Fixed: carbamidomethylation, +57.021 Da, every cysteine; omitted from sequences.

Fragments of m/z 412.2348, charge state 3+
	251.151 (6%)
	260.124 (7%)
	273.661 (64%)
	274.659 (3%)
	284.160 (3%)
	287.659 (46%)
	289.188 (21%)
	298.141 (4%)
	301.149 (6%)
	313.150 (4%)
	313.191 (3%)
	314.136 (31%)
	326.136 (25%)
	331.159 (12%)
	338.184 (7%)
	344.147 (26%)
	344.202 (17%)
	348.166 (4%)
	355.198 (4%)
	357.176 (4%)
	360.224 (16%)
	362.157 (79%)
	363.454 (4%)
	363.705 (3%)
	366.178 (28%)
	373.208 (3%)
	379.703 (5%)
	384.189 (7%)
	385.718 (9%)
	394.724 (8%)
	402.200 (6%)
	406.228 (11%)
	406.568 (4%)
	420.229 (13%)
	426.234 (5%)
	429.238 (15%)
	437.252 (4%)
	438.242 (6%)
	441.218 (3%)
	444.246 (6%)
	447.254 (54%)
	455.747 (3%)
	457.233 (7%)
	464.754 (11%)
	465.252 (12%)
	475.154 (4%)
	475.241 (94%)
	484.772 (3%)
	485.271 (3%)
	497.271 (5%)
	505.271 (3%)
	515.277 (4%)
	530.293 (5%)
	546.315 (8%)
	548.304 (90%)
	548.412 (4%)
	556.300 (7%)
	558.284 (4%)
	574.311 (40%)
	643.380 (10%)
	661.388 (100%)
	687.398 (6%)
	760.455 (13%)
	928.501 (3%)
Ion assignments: 289.188 y3, 360.224 y4, 447.254 y5, 548.304 y6, 274.659 y6^2, 661.388 y7, 760.455 y8, 362.157 b3, 475.241 b4, 574.311 b5, 287.659 b5^2, 687.398 b6, 344.202 b6^2, 394.724 b7^2, 438.242 b8^2, 530.293 y6-H2O, 643.380 y7-H2O, 344.147 b3-H2O, 457.233 b4-H2O, 556.300 b5-H2O, 385.718 b7-H2O^2, 928.501 b9-H2O, 464.754 b9-H2O^2, 546.315 a5, 406.228 p-H2O^3, 251.151 internal HL, 260.124 internal TSA, 301.149 internal SAAA, 331.159 internal TSAA, 338.184 internal SHL, 373.208 internal LTSA, 437.252 internal SHLV, 465.252 b9-H2O^2 13C
Call: HSHLVLTSAAAK
Est. probability: 99%
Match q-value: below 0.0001
Protein match: Large ribosomal subunit protein uL4 (rplD, Q1D774)
Protein positions: 189-200
Neutral mass: 1233.683 Da
Stretches of unproven order: H1-H3, A10-K12

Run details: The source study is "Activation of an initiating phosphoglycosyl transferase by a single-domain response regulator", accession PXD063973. The specimen is from Myxococcus xanthus DK 1622. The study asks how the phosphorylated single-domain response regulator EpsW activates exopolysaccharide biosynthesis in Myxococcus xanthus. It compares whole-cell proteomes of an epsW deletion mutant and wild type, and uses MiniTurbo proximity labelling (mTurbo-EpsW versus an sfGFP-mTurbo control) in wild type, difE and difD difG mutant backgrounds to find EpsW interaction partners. Sample details: strain: DK1622 background; material: cells. Protein cleavage by trypsin. Data were collected with HCD fragmentation on Orbitrap Exploris 480.